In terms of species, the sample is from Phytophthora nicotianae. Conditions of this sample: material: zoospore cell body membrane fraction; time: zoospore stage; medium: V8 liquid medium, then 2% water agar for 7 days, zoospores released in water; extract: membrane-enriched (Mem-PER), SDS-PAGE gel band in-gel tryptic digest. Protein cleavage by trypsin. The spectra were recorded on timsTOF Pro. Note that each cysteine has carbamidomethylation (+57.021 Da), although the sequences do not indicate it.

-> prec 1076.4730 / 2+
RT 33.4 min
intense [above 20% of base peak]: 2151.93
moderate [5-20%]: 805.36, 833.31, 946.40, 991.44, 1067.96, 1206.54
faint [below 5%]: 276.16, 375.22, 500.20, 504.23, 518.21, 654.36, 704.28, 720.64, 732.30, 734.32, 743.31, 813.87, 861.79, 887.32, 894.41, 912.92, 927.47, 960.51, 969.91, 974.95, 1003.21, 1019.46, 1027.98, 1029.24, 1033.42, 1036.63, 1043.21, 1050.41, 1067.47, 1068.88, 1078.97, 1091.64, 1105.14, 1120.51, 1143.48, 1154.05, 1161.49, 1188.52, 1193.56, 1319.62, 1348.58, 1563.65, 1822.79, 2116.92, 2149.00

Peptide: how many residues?
It contains 19 residues.

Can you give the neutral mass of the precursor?
2150.931 Da [(m/z − 1.00728) × 2].

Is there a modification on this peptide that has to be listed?
No, nothing to report.

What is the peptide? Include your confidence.
DVDTSADEISQWADDEVEK (99%)

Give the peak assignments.
mz,ion
276.16,y2
375.22,y3
500.20,b5-18
518.21,b5
704.28,b7
734.32,y6
805.36,y7
833.31,b8
946.40,b9
991.44,y8
1033.42,b10
1067.47,parent-18(2+)
1067.96,parent-17(2+)
1143.48,b11-18
1161.49,b11
1188.52,y10-18
1206.54,y10
1319.62,y11
1563.65,y13
1822.79,y16
2151.93,parent

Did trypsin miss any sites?
No site was missed.

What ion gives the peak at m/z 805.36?
The ion y7 gives the peak at m/z 805.36; it corresponds to the last 7 residues (ADDEVEK), charge 1+.